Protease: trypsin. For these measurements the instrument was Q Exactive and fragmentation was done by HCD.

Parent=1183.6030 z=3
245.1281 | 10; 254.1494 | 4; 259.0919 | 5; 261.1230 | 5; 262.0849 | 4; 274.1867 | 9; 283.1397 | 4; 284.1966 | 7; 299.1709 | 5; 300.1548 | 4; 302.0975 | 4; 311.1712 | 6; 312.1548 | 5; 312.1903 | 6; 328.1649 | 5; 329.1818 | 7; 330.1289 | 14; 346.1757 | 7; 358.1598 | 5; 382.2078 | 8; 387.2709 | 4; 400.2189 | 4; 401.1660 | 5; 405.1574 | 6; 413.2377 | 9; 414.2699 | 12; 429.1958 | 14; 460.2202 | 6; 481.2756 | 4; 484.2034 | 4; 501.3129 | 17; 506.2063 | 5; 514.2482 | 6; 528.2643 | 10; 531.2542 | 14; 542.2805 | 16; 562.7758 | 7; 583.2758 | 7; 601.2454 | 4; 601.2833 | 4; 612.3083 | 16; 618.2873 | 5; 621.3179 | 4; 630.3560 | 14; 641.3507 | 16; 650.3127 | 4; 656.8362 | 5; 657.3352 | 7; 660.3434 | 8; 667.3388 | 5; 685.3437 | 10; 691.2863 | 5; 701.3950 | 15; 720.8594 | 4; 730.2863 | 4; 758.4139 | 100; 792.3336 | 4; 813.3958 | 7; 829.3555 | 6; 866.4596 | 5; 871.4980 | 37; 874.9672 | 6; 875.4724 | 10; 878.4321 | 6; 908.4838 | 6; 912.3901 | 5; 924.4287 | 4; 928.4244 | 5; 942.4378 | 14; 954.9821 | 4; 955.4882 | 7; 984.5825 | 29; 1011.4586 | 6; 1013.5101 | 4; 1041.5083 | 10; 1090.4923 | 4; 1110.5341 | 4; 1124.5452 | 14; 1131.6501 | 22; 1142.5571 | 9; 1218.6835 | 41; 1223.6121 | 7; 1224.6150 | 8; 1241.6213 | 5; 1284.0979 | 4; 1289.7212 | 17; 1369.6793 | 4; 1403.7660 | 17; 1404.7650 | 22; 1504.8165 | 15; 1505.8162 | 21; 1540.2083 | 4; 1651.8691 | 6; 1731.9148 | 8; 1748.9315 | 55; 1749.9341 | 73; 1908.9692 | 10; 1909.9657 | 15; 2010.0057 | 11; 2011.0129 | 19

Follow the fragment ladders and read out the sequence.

Precursor (3+) at m/z 1183.6030: neutral mass 3547.787 Da.

y series from the C-terminal end, starting value H2O + H+ (19.018):
y2 274.1867: +255.1689 = a gap consistent with R + V
y3 387.2709: +113.0842 = L/I
y4 501.3129: +114.0420 = N
y5 630.3560: +129.0431 = E
y6 701.3950: +71.0390 = A
y7 758.4139: +57.0189 = G
y8 871.4980: +113.0841 = L/I
y9 984.5825: +113.0845 = L/I
y10 1131.6501: +147.0676 = F
y11 1218.6835: +87.0334 = S
y12 1289.7212: +71.0377 = A
y13 1403.7660: +114.0448 = N
y14 1504.8165: +101.0505 = T
y15 1651.8691: +147.0526 = F
y16 1748.9315: +97.0624 = P
y17 1908.9692: +160.0377 = C(+57.02)
y18 2010.0057: +101.0365 = T
Going from the last y ion to the whole peptide (MH+): 1538.79 = a gap that this step does not resolve

b-ion series, N-terminus onward, starting at 1.007 (a proton):
b ion 284.1966: +283.1893 = a gap that this step does not resolve
b ion 413.2377: +129.0411 = E
b ion 542.2805: +129.0428 = E
b ion 641.3507: +99.0702 = V
b ion 813.3958: +172.0451 = a gap consistent with D + G
b ion 942.4378: +129.0420 = E
b ion 1041.5083: +99.0705 = V
b ion 1142.5571: +101.0488 = T
b ion 1241.6213: +99.0642 = V
b ion 1369.6793: +128.0580 = a gap consistent with Q, or A + G

The complement of y 2010.0057 lies 170.12 from b 1369.6793: a gap consistent with A + V, or G + L/I

What the steps support is <283.1893>EEV<172.0451>EVTV<128.0580><170.12>TC[Carbamidomethyl]PFTNASFLLGAENL<255.1689>; they leave the rest open. Each L may be isoleucine.

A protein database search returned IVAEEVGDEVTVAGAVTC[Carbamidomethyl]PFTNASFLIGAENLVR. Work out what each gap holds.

IVA weighs 283.190, for the gap of 283.1893.
GD weighs 172.048, for the gap of 172.0451.
AG weighs 128.059, for the gap of 128.0580.
AV weighs 170.106, for the gap of 170.12.
VR weighs 255.170, for the gap of 255.1689.
Peptide mass: 3547.787 Da (calculated).

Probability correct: 99%
Labelled peaks: 274.1867 is y2+, 387.2709 is y3+, 501.3129 is y4+, 630.3560 is y5+, 701.3950 is y6+, 758.4139 is y7+, 871.4980 is y8+, 984.5825 is y9+, 1131.6501 is y10+, 1218.6835 is y11+, 1289.7212 is y12+, 1403.7660 is y13+, 1504.8165 is y14+, 1651.8691 is y15+, 1748.9315 is y16+, 874.9672 is y16++, 1908.9692 is y17+, 954.9821 is y17++, 2010.0057 is y18+, 284.1966 is b3+, 413.2377 is b4+, 542.2805 is b5+, 641.3507 is b6+, 813.3958 is b8+, 942.4378 is b9+, 1041.5083 is b10+, 1142.5571 is b11+, 1241.6213 is b12+, 1369.6793 is b14+, 1731.9148 is y16-NH3+, 866.4596 is y16-NH3++, 924.4287 is b9-H2O+, 1124.5452 is b11-H2O+, 1223.6121 is b12-H2O+, 1013.5101 is a10+, 245.1281 is internal PF, 259.0919 is internal EE, 262.0849 is internal TC[Carbamidomethyl], 299.1709 is internal VAGA, 300.1548 is internal VAE, 302.0975 is internal GDE, 328.1649 is internal PFT-H2O, 329.1818 is internal TVAG, 330.1289 is internal AEE, 346.1757 is internal PFT, 358.1598 is internal EEV, 401.1660 is internal EVGD, 405.1574 is internal C[Carbamidomethyl]PF, 429.1958 is internal VAEE, 460.2202 is internal PFTN, 506.2063 is internal TC[Carbamidomethyl]PF, 531.2542 is internal PFTNA, 618.2873 is internal PFTNAS, 875.4724 is y16++ iso1, 955.4882 is y17++ iso1, 1224.6150 is b12-H2O+ iso1, 1404.7650 is y13+ iso1, 1505.8162 is y14+ iso1, 1749.9341 is y16+ iso1, 1909.9657 is y17+ iso1, 2011.0129 is y18+ iso1